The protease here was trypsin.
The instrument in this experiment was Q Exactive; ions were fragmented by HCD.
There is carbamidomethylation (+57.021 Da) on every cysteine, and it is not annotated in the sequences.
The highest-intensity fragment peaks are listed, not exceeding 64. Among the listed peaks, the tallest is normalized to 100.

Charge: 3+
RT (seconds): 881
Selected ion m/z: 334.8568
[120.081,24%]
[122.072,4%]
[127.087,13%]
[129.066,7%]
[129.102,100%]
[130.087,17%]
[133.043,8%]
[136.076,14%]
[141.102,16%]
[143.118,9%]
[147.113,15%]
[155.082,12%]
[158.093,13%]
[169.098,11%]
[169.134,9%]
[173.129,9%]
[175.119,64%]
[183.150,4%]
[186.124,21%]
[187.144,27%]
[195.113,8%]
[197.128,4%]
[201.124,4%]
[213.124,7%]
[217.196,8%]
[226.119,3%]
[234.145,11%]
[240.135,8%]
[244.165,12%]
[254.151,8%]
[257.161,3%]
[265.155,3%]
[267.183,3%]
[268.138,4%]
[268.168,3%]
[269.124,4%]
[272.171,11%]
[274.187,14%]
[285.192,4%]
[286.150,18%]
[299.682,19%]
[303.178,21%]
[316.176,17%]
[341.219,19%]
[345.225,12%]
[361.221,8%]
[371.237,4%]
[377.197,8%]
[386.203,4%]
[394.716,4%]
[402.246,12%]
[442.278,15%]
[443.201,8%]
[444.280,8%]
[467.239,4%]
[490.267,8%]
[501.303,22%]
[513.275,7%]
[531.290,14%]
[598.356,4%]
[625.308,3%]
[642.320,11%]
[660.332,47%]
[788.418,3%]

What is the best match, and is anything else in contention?
1. TLKEEVQR 99%

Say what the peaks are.
158.093: y1-NH3, 175.119: y1, 187.144: a2, 197.128: b2-H2O, 286.150: y2-NH3, 303.178: y2, 386.203: y6-NH3^2, 394.716: y6^2, 402.246: y3, 513.275: y4-H2O, 531.290: y4, 642.320: y5-H2O, 660.332: y5

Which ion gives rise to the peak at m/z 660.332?
The ion y5 gives the peak at m/z 660.332; it corresponds to the last 5 residues (EEVQR), charge 1+.